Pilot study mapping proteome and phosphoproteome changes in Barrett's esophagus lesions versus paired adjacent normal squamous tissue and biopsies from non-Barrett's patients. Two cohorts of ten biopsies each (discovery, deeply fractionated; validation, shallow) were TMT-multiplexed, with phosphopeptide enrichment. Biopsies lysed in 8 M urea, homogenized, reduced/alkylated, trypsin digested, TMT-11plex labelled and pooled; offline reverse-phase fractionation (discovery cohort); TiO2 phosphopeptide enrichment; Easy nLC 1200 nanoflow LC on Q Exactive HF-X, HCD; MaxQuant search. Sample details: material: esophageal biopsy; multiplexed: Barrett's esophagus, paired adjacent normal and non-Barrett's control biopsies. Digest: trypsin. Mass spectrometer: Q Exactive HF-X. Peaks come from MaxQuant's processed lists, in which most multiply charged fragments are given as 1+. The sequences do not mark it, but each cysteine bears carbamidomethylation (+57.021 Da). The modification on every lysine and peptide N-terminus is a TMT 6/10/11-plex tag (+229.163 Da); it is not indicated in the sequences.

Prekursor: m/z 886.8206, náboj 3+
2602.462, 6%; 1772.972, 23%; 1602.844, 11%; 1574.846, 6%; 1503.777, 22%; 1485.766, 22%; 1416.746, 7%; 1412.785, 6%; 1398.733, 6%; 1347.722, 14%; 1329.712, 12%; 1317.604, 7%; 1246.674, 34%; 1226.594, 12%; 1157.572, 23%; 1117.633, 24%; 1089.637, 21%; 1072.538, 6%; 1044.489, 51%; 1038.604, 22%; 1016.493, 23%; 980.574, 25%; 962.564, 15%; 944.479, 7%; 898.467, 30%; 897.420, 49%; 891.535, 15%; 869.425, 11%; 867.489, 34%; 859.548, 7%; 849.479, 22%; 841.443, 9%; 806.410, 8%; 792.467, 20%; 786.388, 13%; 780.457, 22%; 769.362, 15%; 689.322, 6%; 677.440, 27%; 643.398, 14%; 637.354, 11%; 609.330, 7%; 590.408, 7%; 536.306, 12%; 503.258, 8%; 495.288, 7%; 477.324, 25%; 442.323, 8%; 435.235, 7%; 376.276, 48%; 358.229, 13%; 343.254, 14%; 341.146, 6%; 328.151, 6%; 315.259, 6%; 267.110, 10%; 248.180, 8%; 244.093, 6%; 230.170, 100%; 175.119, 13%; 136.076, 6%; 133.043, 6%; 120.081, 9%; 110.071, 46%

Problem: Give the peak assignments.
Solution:
ion	m/z
y1 +K	376.276
y2 +T	477.324
y3 +L	590.408
y4 +S	677.440
y5 +D	792.467
y6 +V	891.535
y7 +F	1038.604
y11	1412.785
b1 +L	343.254
b2 +V	442.323
b4 +SN	643.398
b5 +H	780.457
b6 +S	867.489
b7 +L	980.574
b8 +H	1117.633
b9 +E	1246.674
b10 +T	1347.722
b6-H2O	849.479
b7-H2O	962.564
b10-H2O	1329.712
b11-H2O	1416.746
b12-H2O	1503.777
b13-H2O	1602.844
a1	315.259
a8	1089.637
internal-HE	267.110
imm. H	110.071
imm. F	120.081
tag ion	230.170

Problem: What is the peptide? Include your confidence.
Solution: LVSNHSLHETSSVFVDSLTK - 99%